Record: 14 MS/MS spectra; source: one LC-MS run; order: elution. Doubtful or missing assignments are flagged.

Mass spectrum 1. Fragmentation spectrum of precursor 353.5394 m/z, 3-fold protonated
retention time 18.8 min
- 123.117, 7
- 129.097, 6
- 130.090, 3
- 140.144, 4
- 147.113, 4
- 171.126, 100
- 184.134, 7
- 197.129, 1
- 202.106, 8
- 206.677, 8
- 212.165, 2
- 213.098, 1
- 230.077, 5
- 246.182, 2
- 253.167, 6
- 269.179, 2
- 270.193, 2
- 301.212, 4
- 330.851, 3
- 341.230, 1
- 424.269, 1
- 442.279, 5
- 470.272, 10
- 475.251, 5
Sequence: no confident match

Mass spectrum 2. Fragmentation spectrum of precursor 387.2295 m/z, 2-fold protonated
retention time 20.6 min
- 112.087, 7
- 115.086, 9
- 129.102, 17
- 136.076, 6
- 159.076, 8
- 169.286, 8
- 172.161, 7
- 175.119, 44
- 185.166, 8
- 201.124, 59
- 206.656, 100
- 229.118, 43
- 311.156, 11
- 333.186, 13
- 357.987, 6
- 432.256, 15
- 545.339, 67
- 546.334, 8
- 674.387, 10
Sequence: VELVSAR (95%)
Explained intensity: 60%
Residues whose order the peaks leave open: S5-A6
Assigned peaks:
- 112.087, 7 "imm(R-NH3)"
- 115.086, 9 "?"
- 129.102, 17 "?"
- 136.076, 6 "?"
- 159.076, 8 "internal SA"
- 169.286, 8 "?"
- 172.161, 7 "?"
- 175.119, 44 "y1+"
- 185.166, 8 "?"
- 201.124, 59 "a2+"
- 206.656, 100 "?"
- 229.118, 43 "b2+"
- 311.156, 11 "?"
- 333.186, 13 "y3+"
- 357.987, 6 "?"
- 432.256, 15 "y4+"
- 545.339, 67 "y5+"
- 546.334, 8 "?"
- 674.387, 10 "y6+"

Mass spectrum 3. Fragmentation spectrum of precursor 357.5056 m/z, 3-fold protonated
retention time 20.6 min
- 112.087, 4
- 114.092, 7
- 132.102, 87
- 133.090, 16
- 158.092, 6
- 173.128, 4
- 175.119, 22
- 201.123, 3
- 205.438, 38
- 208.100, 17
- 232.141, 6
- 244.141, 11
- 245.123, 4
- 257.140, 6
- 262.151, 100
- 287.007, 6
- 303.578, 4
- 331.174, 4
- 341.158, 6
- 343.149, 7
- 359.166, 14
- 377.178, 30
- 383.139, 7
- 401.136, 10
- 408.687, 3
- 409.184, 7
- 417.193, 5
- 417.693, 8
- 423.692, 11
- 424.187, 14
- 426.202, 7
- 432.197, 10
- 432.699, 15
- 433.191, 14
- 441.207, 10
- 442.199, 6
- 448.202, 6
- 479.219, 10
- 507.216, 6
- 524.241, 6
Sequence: no reliable match

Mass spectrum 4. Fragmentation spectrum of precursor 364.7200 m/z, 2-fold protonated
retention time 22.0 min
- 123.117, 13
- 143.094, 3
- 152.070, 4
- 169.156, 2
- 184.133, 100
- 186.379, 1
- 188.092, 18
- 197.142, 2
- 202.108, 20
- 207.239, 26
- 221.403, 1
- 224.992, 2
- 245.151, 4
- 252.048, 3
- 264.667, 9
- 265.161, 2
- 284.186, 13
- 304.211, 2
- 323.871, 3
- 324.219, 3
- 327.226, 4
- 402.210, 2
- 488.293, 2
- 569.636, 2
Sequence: unidentified

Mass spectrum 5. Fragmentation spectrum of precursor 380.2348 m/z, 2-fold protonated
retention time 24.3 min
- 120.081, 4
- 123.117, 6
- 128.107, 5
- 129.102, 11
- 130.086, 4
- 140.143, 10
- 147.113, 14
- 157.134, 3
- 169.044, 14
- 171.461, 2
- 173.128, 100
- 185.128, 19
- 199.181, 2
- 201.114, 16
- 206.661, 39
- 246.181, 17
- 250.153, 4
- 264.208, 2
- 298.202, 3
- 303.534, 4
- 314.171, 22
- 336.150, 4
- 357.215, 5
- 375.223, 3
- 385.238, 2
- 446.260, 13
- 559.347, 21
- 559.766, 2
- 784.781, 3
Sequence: VTLEAVK (60%) or VTLAEVK (10%)
The peaks leave doubt about the order of one residue pair.
Assigned peaks (best match):
- 120.081, 4 "?"
- 123.117, 6 "?"
- 128.107, 5 "?"
- 129.102, 11 "y1-H2O+"
- 130.086, 4 "y1-NH3+"
- 140.143, 10 "?"
- 147.113, 14 "y1+"
- 157.134, 3 "?"
- 169.044, 14 "?"
- 171.461, 2 "?"
- 173.128, 100 "a2+"
- 185.128, 19 "?"
- 199.181, 2 "?"
- 201.114, 16 "?"
- 206.661, 39 "?"
- 246.181, 17 "y2+"
- 250.153, 4 "?"
- 264.208, 2 "?"
- 298.202, 3 "?"
- 303.534, 4 "?"
- 314.171, 22 "internal LEA"
- 336.150, 4 "?"
- 357.215, 5 "?"
- 375.223, 3 "?"
- 385.238, 2 "?"
- 446.260, 13 "y4+"
- 559.347, 21 "y5+"
- 559.766, 2 "?"
- 784.781, 3 "?"

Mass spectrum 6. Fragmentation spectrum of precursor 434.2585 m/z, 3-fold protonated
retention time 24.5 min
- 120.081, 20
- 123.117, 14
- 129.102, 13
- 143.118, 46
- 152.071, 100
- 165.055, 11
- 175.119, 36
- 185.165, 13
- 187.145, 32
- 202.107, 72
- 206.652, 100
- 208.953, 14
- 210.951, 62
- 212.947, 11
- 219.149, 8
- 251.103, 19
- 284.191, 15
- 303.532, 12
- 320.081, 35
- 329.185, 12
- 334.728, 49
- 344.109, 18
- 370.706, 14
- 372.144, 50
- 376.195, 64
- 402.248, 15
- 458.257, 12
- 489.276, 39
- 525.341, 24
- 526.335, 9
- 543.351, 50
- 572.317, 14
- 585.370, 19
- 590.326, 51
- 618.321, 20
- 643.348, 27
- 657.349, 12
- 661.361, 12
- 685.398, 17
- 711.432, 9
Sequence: no confident match

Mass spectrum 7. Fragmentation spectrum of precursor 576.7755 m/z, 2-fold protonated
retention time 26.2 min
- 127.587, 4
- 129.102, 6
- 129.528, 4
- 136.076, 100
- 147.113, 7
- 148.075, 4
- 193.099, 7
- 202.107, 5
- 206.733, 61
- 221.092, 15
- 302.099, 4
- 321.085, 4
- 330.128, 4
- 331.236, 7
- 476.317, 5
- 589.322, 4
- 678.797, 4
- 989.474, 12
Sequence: YGEDVEEALK (90%)
Explained intensity: 65%
Residues whose order the peaks leave open: E3-V5, A8-L9
Assigned peaks:
- 127.587, 4 "?"
- 129.102, 6 "y1-H2O+"
- 129.528, 4 "?"
- 136.076, 100 "imm(Y)"
- 147.113, 7 "y1+"
- 148.075, 4 "?"
- 193.099, 7 "a2+"
- 202.107, 5 "?"
- 206.733, 61 "?"
- 221.092, 15 "b2+"
- 302.099, 4 "internal GED"
- 321.085, 4 "?"
- 330.128, 4 "internal EEA"
- 331.236, 7 "y3+"
- 476.317, 5 "?"
- 589.322, 4 "y5+"
- 678.797, 4 "?"
- 989.474, 12 "y9+"

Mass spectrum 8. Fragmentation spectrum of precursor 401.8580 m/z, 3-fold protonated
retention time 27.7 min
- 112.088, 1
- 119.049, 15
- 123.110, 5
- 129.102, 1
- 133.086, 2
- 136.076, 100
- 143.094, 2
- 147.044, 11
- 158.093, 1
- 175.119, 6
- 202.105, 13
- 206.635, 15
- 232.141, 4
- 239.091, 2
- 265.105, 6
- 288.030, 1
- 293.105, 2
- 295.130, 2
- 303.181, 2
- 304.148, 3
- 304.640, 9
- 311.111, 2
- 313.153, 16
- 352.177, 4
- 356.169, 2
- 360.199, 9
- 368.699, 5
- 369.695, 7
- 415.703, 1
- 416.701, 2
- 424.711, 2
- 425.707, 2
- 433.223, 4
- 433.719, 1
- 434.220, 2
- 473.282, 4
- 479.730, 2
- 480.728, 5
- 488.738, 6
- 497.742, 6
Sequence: no peptide assigned

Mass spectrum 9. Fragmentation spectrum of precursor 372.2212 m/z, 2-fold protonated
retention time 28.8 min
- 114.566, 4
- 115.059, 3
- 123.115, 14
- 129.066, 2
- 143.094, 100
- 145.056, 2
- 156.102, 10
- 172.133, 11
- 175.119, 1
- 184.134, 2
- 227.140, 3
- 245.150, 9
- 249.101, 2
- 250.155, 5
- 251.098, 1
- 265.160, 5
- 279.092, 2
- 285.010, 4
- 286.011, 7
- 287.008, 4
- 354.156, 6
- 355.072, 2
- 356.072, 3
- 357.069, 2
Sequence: unidentified

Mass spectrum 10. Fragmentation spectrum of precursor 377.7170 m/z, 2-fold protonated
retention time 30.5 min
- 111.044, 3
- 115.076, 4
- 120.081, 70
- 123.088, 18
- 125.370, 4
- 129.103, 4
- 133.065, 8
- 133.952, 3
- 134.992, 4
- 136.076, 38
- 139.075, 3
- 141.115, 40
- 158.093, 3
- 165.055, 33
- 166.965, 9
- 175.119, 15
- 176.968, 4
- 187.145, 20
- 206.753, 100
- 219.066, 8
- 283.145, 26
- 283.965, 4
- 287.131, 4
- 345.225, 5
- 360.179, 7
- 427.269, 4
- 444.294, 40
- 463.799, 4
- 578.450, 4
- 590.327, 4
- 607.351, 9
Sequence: unidentified

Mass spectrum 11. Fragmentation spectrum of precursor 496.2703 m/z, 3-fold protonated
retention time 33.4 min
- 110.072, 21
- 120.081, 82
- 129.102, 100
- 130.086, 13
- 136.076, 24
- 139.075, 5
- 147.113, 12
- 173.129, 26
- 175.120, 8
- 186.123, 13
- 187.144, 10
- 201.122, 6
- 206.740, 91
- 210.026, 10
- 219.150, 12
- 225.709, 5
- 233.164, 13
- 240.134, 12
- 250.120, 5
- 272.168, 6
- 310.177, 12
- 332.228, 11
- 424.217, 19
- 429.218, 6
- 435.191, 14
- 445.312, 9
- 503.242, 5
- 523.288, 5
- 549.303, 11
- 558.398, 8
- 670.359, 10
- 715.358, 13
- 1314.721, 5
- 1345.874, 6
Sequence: IFEKEGIFVNYK (99%)
Explained intensity: 49%
Residues whose order the peaks leave open: I1-E3, K4-I7
Assigned peaks:
- 110.072, 21 "?"
- 120.081, 82 "imm(F)"
- 129.102, 100 "y1-H2O+"
- 130.086, 13 "y1-NH3+"
- 136.076, 24 "imm(Y)"
- 139.075, 5 "?"
- 147.113, 12 "y1+"
- 173.129, 26 "?"
- 175.120, 8 "?"
- 186.123, 13 "?"
- 187.144, 10 "?"
- 201.122, 6 "?"
- 206.740, 91 "?"
- 210.026, 10 "?"
- 219.150, 12 "?"
- 225.709, 5 "?"
- 233.164, 13 "a2+"
- 240.134, 12 "?"
- 250.120, 5 "?"
- 272.168, 6 "?"
- 310.177, 12 "y2+"
- 332.228, 11 "?"
- 424.217, 19 "y3+"
- 429.218, 6 "?"
- 435.191, 14 "?"
- 445.312, 9 "?"
- 503.242, 5 "?"
- 523.288, 5 "y4+"
- 549.303, 11 "y9++"
- 558.398, 8 "?"
- 670.359, 10 "y5+"
- 715.358, 13 "?"
- 1314.721, 5 "?"
- 1345.874, 6 "?"

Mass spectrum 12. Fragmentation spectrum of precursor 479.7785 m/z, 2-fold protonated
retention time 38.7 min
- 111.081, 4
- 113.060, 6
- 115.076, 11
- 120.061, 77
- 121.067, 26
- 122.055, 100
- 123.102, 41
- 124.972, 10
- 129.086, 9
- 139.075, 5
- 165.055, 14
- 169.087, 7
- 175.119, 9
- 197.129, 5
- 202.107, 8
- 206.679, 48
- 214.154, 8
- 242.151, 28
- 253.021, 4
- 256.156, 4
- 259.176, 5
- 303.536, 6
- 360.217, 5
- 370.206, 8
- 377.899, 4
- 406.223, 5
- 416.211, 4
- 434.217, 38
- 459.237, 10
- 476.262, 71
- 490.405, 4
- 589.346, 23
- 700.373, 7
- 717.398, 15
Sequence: AGLQIPGFR (85%)
Explained intensity: 28%
Residues whose order the peaks leave open: A1-L3, P6-F8
Assigned peaks:
- 111.081, 4 "?"
- 113.060, 6 "?"
- 115.076, 11 "?"
- 120.061, 77 "?"
- 121.067, 26 "?"
- 122.055, 100 "?"
- 123.102, 41 "?"
- 124.972, 10 "?"
- 129.086, 9 "?"
- 139.075, 5 "?"
- 165.055, 14 "?"
- 169.087, 7 "?"
- 175.119, 9 "y1+"
- 197.129, 5 "?"
- 202.107, 8 "?"
- 206.679, 48 "?"
- 214.154, 8 "a3+"
- 242.151, 28 "b3+"
- 253.021, 4 "?"
- 256.156, 4 "?"
- 259.176, 5 "?"
- 303.536, 6 "?"
- 360.217, 5 "?"
- 370.206, 8 "b4+"
- 377.899, 4 "?"
- 406.223, 5 "?"
- 416.211, 4 "?"
- 434.217, 38 "?"
- 459.237, 10 "y4-NH3+"
- 476.262, 71 "y4+"
- 490.405, 4 "?"
- 589.346, 23 "y5+"
- 700.373, 7 "y6-NH3+"
- 717.398, 15 "y6+"

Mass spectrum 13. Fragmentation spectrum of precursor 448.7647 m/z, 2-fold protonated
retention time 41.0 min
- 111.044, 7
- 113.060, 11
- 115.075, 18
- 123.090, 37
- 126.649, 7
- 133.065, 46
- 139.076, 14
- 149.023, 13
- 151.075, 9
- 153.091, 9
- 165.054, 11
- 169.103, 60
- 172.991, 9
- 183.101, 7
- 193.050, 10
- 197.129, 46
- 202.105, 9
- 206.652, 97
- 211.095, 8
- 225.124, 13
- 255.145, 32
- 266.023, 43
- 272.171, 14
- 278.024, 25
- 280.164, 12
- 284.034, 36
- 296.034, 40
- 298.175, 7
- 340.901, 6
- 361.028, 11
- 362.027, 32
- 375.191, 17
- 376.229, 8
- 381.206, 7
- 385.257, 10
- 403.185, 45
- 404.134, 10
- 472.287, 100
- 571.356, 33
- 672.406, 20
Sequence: not identified

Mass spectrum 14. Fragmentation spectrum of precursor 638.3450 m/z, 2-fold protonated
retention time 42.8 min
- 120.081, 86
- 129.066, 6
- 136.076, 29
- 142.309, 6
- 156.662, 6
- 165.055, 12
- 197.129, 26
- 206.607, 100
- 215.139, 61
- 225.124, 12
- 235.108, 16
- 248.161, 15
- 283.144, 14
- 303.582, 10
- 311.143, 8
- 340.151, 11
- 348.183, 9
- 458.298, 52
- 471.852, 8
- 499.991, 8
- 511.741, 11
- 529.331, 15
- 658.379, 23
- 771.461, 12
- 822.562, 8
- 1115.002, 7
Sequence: EIDFLEAPLTK (98%)
Explained intensity: 50%
Residues whose order the peaks leave open: E1-F4, P8-L9, T10-K11
Assigned peaks:
- 120.081, 86 "imm(F)"
- 129.066, 6 "?"
- 136.076, 29 "?"
- 142.309, 6 "?"
- 156.662, 6 "?"
- 165.055, 12 "?"
- 197.129, 26 "?"
- 206.607, 100 "?"
- 215.139, 61 "a2+"
- 225.124, 12 "b2-H2O+"
- 235.108, 16 "?"
- 248.161, 15 "y2+"
- 283.144, 14 "?"
- 303.582, 10 "?"
- 311.143, 8 "?"
- 340.151, 11 "b3-H2O+"
- 348.183, 9 "?"
- 458.298, 52 "y4+"
- 471.852, 8 "?"
- 499.991, 8 "?"
- 511.741, 11 "?"
- 529.331, 15 "y5+"
- 658.379, 23 "y6+"
- 771.461, 12 "y7+"
- 822.562, 8 "?"
- 1115.002, 7 "?"

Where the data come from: The sample analysed here came from Pyrococcus furiosus. Structure-function study of archaeal RNA polymerase and Spt4/5 in Pyrococcus furiosus. Affinity purification-mass spectrometry compared His-tagged RNA polymerase (rpoD-tagged strain) pulldowns with a His-tag-only control strain to identify interacting proteins, four replicates each. Sample conditions: strain: HisOnly; material: His-tag affinity eluate from cell lysate; genotype: plasmid expressing 6xHis-tag only; treatment: pulldown bait: His-tag only (control); time: 12 hours growth; medium: half-strength SME with yeast extract, peptone, pyruvate; setting: 95 °C, anaerobic. Enzyme used for proteolysis: trypsin. The data come from Q Exactive HF.